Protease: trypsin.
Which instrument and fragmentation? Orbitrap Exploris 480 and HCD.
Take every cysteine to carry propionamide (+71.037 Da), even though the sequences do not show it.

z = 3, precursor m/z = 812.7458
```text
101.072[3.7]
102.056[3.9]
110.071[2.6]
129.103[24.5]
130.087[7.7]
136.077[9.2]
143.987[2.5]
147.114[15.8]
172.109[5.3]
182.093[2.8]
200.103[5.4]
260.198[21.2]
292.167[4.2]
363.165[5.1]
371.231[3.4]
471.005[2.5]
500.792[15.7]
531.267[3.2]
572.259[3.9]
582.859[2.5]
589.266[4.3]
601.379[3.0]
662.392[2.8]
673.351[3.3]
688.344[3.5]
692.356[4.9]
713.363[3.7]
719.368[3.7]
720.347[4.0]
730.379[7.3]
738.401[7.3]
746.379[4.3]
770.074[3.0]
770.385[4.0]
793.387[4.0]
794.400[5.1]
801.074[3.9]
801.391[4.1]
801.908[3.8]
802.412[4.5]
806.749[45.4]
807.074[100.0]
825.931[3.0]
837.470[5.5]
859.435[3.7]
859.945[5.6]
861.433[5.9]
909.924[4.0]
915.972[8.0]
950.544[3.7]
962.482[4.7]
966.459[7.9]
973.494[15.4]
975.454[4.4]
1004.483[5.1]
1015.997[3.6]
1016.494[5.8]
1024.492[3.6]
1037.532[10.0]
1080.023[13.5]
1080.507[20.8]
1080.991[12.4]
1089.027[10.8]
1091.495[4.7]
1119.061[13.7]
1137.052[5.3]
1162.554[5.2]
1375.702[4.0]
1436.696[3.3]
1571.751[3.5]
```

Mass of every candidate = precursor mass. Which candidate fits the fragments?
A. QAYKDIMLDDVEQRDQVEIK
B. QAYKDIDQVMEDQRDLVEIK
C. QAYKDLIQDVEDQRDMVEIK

It's B: QAYKDIDQVMEDQRDLVEIK.

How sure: almost certain
Ion assignments: [(147.114, "y1"), (260.198, "y2"), (500.792, "y8++"), (1375.702, "y11"), (688.344, "y11++"), (801.908, "y13++"), (859.435, "y14++"), (915.972, "y15++"), (973.494, "y16++"), (1037.532, "y17++"), (1119.061, "y18++"), (746.379, "y18+++"), (200.103, "b2"), (363.165, "b3"), (719.368, "b6"), (531.267, "b9++"), (1024.492, "b17++"), (1089.027, "b18++"), (129.103, "y1-H2O"), (130.087, "y1-NH3"), (371.231, "y3-H2O"), (793.387, "y13-NH3++"), (182.093, "b2-H2O"), (589.266, "b5-NH3"), (966.459, "b16-NH3++"), (1015.997, "b17-NH3++"), (1080.023, "b18-H2O++"), (1080.507, "b18-NH3++"), (1137.052, "b19-NH3++"), (101.072, "a1"), (172.109, "a2"), (806.749, "prec-H2O+++"), (807.074, "prec-NH3+++"), (292.167, "internal-YK"), (102.056, "imm(E)"), (136.077, "imm(Y)"), (802.412, "y13++ M+1"), (1016.494, "b17-NH3++ M+1")]